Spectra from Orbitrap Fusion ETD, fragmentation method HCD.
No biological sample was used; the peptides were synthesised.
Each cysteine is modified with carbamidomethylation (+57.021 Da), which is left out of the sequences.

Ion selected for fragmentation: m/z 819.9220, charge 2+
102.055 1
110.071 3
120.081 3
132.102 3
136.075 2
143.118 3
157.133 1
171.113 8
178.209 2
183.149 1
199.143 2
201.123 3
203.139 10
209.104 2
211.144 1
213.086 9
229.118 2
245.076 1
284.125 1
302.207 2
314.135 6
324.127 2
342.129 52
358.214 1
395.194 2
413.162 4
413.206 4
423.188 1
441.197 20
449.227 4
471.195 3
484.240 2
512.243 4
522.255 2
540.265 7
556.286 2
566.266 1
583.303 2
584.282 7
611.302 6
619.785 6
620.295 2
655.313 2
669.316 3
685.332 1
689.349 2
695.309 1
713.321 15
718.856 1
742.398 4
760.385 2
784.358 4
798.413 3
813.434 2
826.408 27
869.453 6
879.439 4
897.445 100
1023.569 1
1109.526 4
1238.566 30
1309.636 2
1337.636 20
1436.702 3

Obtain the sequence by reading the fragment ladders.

Converting the precursor at m/z 819.9220 (2+) to neutral mass gives 1637.829 Da.

Series: y; read from: C-terminus; start: water plus a proton (19.018):
y1 132.102: +113.084 = L/I
y2 203.139: +71.037 = A
y3 302.207: +99.068 = V
y ion 742.398: +440.191 = residues not identified by this step
y ion 813.434: +71.036 = A
From the final y ion to the full peptide (MH+): 825.40 = residues not identified by this step

We read the b series from the N-terminus, starting from a proton (1.007):
b2 209.104: +208.097 = a mass that would fit A + H
b3 324.127: +115.023 = D
b4 471.195: +147.068 = F
b5 584.282: +113.087 = L/I
b6 713.321: +129.039 = E
b7 826.408: +113.087 = L/I
b8 897.445: +71.037 = A
b10 1109.526: +212.081 = a mass that would fit D + P
b11 1238.566: +129.040 = E
b12 1337.636: +99.070 = V
b13 1436.702: +99.066 = V
From the last b ion to the whole peptide (MH+ - H2O): 184.12 = a mass that would fit A + L/I

Combined: {208.097}DFLELA{212.081}EVVAL. These steps give only the mass of each gap. L stands for leucine or isoleucine, which have the same mass.

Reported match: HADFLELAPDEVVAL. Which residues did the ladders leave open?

- HA: calculated 208.096, observed 208.097
- PD: calculated 212.080, observed 212.081
The peptide's calculated mass is 1637.830 Da.

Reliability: 0.99
Fragment matches: imm. E = 102.055, imm. H = 110.071, imm. F = 120.081, y1 = 132.102, internal-VA-CO = 143.118, internal-VA = 171.113, internal-VV = 199.143, internal-EV-CO = 201.123, y2 = 203.139, b2 = 209.104, internal-PD = 213.086, internal-EV = 229.118, internal-DE = 245.076, internal-APD = 284.125, y3 = 302.207, b3 = 324.127, internal-PDE = 342.129, internal-APDE = 413.162, internal-PDEV = 441.197, b8++ = 449.227, b4 = 471.195, internal-PDEVV = 540.265, a5 = 556.286, b5-H2O = 566.266, b5 = 584.282, internal-PDEVVA = 611.302, b11++ = 619.785, b11++ isotope = 620.295, b12++ = 669.316, a6 = 685.332, b6-H2O = 695.309, b6 = 713.321, b13++ = 718.856, y7 = 742.398, a7 = 798.413, y8 = 813.434, b7 = 826.408, a8 = 869.453, b8-H2O = 879.439, b8 = 897.445, b10 = 1109.526, b11 = 1238.566, a12 = 1309.636, b12 = 1337.636, b13 = 1436.702